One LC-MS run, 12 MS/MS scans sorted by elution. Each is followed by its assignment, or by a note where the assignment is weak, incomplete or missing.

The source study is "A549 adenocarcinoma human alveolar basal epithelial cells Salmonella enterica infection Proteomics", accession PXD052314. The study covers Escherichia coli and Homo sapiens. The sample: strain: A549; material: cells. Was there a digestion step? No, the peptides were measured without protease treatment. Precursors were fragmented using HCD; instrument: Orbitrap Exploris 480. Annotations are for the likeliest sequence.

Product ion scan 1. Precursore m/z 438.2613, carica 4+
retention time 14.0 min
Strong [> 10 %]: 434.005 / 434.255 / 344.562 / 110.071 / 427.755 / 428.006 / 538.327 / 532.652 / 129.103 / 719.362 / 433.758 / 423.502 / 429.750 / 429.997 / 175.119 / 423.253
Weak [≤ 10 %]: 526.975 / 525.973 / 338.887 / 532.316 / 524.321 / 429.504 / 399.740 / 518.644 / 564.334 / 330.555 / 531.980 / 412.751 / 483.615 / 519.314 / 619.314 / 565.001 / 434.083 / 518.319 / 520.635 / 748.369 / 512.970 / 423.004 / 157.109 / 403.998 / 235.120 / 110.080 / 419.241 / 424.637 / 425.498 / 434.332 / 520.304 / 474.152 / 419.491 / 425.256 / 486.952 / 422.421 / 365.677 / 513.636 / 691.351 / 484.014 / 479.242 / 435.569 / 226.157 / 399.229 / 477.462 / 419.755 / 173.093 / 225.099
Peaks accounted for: no assignments
Match: no confident match

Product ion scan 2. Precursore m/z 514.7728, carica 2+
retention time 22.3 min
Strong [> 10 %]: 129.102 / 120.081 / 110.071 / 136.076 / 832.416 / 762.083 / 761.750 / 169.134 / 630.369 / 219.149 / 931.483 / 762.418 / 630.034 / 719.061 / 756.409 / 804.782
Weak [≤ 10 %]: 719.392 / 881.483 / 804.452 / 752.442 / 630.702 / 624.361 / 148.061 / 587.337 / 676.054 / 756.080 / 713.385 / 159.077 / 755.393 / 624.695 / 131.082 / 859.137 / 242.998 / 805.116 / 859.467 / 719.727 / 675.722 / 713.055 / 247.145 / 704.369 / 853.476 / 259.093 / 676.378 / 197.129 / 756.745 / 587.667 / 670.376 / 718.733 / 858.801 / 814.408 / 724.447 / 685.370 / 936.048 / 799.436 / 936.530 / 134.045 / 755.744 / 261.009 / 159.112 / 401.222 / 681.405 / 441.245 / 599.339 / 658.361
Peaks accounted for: 148.061 [y1] | 832.416 [y7] | 931.483 [y8] | 197.129 [b2] | 681.405 [b6] | 752.442 [b7] | 881.483 [b8] | 441.245 [b8++] | 259.093 [y2-H2O] | 814.408 [y7-H2O] | 169.134 [a2] | 724.447 [a7]
Match: PVQRISAEE
Match probability: 95%

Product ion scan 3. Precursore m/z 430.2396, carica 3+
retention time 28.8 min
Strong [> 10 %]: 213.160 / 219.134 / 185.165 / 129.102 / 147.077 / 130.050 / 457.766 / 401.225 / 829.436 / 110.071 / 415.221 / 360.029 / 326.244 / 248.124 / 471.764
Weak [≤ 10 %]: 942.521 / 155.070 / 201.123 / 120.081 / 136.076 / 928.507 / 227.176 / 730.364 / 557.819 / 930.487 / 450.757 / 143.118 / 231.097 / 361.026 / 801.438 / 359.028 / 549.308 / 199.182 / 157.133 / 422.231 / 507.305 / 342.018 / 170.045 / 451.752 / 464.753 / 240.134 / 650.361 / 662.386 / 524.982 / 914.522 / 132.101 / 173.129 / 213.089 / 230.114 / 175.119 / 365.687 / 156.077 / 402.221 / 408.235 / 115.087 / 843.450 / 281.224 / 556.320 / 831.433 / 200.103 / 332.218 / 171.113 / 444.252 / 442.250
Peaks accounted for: 147.077 [y1] | 248.124 [y2] | 556.320 [b5] | 730.364 [b7] | 365.687 [b7++] | 829.436 [b8] | 415.221 [b8++] | 942.521 [b9] | 471.764 [b9++] | 130.050 [y1-NH3] | 230.114 [y2-H2O] | 231.097 [y2-NH3] | 120.081 [b2-NH3++] | 801.438 [a8] | 914.522 [a9]
Match: VRGKDCAVIVTQ
Match probability: 98%

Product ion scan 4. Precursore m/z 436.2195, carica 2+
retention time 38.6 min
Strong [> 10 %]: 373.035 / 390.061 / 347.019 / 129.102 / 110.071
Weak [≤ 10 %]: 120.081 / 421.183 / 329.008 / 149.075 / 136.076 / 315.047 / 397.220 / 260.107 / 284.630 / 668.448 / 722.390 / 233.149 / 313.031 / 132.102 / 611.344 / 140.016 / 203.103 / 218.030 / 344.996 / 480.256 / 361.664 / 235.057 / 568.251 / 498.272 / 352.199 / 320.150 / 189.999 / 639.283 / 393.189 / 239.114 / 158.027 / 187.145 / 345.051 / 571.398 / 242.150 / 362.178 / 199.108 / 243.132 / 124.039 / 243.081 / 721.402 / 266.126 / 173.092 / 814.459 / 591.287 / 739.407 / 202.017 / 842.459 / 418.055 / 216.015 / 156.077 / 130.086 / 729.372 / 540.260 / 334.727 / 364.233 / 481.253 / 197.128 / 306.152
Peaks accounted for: no assignments
Match: no confident match

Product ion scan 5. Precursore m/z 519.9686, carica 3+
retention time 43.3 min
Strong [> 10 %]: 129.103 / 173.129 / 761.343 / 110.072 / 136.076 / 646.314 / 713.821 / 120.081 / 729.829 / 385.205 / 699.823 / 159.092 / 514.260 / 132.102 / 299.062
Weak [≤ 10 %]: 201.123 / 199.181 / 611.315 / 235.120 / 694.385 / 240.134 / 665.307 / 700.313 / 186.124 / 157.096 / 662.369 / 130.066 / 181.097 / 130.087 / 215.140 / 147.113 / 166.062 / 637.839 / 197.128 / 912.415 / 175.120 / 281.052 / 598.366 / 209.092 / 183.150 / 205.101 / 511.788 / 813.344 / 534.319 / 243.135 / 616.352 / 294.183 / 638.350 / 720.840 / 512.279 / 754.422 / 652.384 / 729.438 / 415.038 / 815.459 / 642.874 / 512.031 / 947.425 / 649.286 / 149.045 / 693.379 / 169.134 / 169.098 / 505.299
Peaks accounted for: no assignments
Match: unknown

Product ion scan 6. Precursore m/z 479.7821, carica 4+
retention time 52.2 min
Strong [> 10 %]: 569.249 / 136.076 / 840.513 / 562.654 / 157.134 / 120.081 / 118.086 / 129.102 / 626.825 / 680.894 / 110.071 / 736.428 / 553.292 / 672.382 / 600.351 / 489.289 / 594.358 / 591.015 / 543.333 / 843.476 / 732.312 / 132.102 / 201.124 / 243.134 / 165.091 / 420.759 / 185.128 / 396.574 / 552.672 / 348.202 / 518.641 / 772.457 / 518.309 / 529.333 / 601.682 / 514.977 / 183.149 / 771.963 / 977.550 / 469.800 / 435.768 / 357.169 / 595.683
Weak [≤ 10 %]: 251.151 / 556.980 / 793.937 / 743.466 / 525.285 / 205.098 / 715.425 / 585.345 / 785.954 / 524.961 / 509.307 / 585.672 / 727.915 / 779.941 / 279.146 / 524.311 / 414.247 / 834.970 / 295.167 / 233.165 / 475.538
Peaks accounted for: 118.086 [y1] | 525.285 [y10++] | 601.682 [y17+++] | 469.800 [b9++] | 543.333 [b10++] | 600.351 [b11++] | 672.382 [b13++] | 736.428 [b14++] | 524.311 [b15+++] | 843.476 [b16++] | 562.654 [b16+++] | 727.915 [b14-NH3++] | 834.970 [b16-NH3++] | 120.081 [F immonium]
Match: IGRLVTRAAFNSGKVDIV
Match probability: 99%
Further peaks fit a co-eluting peptide: RCPPDYPIHPPRVKLM [z=4] - 357.169 [b3] | 569.249 [b5] | 732.312 [b6] | 840.513 [y7]

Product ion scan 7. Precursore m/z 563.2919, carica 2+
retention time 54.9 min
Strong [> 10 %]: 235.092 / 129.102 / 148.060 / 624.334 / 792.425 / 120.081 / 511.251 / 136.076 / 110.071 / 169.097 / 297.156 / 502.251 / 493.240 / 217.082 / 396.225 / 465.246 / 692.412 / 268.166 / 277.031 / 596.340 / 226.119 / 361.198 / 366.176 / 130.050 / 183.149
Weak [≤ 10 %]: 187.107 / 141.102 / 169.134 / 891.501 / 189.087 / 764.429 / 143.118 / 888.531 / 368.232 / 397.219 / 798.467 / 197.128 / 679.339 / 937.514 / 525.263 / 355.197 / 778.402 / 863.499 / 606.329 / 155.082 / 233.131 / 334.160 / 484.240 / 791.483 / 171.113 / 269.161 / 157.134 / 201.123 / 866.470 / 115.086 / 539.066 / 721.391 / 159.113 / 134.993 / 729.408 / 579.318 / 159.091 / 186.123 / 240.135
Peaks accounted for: 148.060 [y1] | 235.092 [y2] | 334.160 [y3] | 502.251 [y5] | 155.082 [b2] | 226.119 [b3] | 297.156 [b4] | 396.225 [b5] | 511.251 [b6] | 624.334 [b7] | 721.391 [b8] | 792.425 [b9] | 891.501 [b10] | 130.050 [y1-H2O] | 217.082 [y2-H2O] | 484.240 [y5-H2O] | 493.240 [b6-H2O] | 606.329 [b7-H2O] | 269.161 [a4] | 368.232 [a5] | 596.340 [a7] | 764.429 [a9] | 863.499 [a10] | 141.102 [PA-CO internal] | 143.118 [AV-CO internal] | 159.113 [VS-CO internal] | 169.097 [PA internal] | 171.113 [AV internal] | 187.107 [VS internal] | 268.166 [PAV internal] | 355.197 [PAVS internal]
Match: PGAAVDLPAVSE
Match probability: 99%

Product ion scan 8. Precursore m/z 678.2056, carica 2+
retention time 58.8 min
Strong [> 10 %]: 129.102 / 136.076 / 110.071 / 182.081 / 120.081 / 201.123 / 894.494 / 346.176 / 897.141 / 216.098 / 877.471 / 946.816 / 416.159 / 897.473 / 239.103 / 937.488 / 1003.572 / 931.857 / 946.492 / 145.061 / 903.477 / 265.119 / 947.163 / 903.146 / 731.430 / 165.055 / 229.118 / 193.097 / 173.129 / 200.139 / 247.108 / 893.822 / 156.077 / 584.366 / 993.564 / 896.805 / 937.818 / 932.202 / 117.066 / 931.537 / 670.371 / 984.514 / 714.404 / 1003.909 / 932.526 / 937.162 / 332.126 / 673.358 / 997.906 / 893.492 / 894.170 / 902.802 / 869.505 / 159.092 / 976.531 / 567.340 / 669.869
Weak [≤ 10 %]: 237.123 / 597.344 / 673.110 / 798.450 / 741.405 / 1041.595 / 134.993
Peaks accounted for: no assignments
Match: unknown

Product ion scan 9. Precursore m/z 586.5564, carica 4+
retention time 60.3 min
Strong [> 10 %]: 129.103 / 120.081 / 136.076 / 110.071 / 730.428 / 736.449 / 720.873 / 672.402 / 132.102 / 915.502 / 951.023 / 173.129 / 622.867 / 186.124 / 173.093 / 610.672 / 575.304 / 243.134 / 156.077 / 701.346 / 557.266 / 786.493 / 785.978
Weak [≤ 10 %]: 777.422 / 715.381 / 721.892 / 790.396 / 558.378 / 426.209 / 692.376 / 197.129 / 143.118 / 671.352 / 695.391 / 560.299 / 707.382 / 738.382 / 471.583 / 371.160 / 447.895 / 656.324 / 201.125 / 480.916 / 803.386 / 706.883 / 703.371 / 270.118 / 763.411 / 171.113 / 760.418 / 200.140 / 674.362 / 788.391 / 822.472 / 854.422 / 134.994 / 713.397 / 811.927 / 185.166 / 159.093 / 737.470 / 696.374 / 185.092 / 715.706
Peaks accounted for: 132.102 [y1] | 575.304 [y5] | 703.371 [y6] | 790.396 [y7] | 721.892 [y12++] | 447.895 [b12+++] | 720.873 [b13++] | 480.916 [b13+++] | 777.422 [b14++] | 243.134 [y2-H2O] | 811.927 [b15-H2O++] | 110.071 [H immonium] | 120.081 [F immonium]
Match: SGGRDLDSLHRFVLSQAKDEL
Match probability: 90%

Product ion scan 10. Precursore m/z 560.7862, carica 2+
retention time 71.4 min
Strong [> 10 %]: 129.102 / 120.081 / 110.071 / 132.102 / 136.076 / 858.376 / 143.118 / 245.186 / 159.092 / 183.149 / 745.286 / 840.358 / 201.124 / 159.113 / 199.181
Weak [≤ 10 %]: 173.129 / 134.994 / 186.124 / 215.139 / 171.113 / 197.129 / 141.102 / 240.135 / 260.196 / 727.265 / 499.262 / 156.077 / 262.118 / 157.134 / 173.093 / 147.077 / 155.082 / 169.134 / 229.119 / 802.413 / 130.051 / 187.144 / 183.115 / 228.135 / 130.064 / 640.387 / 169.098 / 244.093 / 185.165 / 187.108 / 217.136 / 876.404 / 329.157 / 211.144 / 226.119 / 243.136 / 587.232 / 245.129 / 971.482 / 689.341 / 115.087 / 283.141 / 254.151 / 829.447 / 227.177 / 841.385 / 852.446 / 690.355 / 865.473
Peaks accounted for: no assignments
Match: no reliable match

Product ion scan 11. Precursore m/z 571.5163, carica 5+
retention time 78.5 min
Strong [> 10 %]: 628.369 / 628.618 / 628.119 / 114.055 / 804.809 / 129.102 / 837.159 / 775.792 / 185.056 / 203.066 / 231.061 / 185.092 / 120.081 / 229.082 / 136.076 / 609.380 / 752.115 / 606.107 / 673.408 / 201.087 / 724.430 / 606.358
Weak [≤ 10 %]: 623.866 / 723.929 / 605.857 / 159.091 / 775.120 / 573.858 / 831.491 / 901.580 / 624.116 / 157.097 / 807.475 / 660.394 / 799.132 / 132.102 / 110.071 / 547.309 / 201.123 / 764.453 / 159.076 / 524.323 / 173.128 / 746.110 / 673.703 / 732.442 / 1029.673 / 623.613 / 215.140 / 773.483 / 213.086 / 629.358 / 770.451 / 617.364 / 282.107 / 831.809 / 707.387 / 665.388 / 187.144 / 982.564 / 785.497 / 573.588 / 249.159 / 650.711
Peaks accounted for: no assignments
Match: no confident match

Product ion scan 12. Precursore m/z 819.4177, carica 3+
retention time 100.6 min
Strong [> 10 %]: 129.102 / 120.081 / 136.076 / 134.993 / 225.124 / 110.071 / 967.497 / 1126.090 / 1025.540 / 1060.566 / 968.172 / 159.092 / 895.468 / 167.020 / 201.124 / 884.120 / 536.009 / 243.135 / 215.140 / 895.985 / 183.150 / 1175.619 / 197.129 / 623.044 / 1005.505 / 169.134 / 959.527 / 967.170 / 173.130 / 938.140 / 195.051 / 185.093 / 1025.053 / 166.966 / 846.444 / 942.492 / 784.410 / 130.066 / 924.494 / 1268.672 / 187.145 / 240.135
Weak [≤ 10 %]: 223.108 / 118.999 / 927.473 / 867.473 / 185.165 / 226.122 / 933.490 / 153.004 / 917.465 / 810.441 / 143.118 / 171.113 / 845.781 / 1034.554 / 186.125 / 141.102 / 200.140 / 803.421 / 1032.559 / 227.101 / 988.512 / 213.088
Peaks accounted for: 215.140 [b2] | 895.468 [b7] | 201.124 [y2-H2O] | 197.129 [b2-H2O] | 187.145 [a2] | 867.473 [a7] | 120.081 [F immonium] | 136.076 [Y immonium]
Match: TIFYVDRLGYYPYIDSITGVT
Match probability: 25%